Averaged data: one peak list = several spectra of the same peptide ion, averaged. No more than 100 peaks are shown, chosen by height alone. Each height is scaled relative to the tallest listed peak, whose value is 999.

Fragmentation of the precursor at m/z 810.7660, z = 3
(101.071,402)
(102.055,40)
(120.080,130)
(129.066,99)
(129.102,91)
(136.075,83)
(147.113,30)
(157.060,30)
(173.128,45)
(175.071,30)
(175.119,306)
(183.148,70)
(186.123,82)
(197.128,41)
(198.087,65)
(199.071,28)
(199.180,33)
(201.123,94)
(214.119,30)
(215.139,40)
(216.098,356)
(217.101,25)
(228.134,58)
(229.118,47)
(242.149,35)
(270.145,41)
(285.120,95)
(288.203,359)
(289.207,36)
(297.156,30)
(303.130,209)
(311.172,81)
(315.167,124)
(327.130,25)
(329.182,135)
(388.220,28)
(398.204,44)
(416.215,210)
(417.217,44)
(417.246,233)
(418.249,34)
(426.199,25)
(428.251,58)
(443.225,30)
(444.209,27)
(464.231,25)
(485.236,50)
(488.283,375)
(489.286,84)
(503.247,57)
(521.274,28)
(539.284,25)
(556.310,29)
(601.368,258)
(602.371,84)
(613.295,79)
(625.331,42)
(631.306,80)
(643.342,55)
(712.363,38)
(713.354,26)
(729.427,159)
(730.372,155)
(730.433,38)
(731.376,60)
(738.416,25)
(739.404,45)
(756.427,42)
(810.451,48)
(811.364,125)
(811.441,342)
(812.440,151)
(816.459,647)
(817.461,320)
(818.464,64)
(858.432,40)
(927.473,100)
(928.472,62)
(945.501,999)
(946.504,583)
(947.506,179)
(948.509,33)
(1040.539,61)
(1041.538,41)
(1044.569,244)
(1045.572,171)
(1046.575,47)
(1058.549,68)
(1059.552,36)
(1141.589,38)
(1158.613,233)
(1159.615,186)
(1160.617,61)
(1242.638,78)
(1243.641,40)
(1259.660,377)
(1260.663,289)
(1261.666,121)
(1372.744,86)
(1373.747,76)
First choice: SSQLSQVQSLITNVESQLAEIR (99%)
PTMs: none
Elemental formula: C102H176N30O38
Calculated mass: 2429.2762 Da
Explained intensity: 70%
Bonds covered: 18 of 21
Residues whose order the peaks leave open: S9-L10, V14-E15
Labelled peaks: 101.071 [Imm-Q], 102.055 [Imm-E], 157.060 [b2-18], 173.128 [int LS-28], 175.071 [b2], 175.119 [y1], 186.123 [int NV-28], 197.128 [int IT-18], 198.087 [int SQ-18], 201.123 [int LS], 214.119 [int NV], 215.139 [int IT], 216.098 [int SQ], 217.101 [int SQ iso1], 228.134 [int QV], 229.118 [int VE], 242.149 [int QL], 285.120 [b3-18], 288.203 [y2], 289.207 [y2 iso1], 297.156 [int SQV-18], 303.130 [b3], 311.172 [int SQL-18], 315.167 [int SQV], 329.182 [int SQL], 388.220 [a4], 398.204 [b4-18], 416.215 [b4], 417.217 [b4 iso1], 417.246 [y3], 418.249 [y3 iso1], 428.251 [int LSQV], 443.225 [int SQVQ], 444.209 [int TNVE], 485.236 [b5-18], 488.283 [y4], 489.286 [y4 iso1], 503.247 [b5], 601.368 [y5], 602.371 [y5 iso1], 613.295 [b6-18], 631.306 [b6], 712.363 [b7-18], 713.354 [b7-17], 729.427 [y6], 730.372 [b7], 730.433 [y6 iso1], 731.376 [b7 iso1], 816.459 [y7], 817.461 [y7 iso1], 818.464 [y7 iso2], 858.432 [b8], 1040.539 [b10-18], 1041.538 [b10-18 iso1], 1044.569 [y9], 1045.572 [y9 iso1], 1046.575 [y9 iso2], 1058.549 [b10], 1059.552 [b10 iso1], 1141.589 [y10-17], 1158.613 [y10], 1159.615 [y10 iso1], 1160.617 [y10 iso2], 1242.638 [y11-17], 1243.641 [y11-17 iso1], 1259.660 [y11], 1260.663 [y11 iso1], 1261.666 [y11 iso2], 1372.744 [y12], 1373.747 [y12 iso1]

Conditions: The specimen is from Homo sapiens. Fragmentation method: HCD.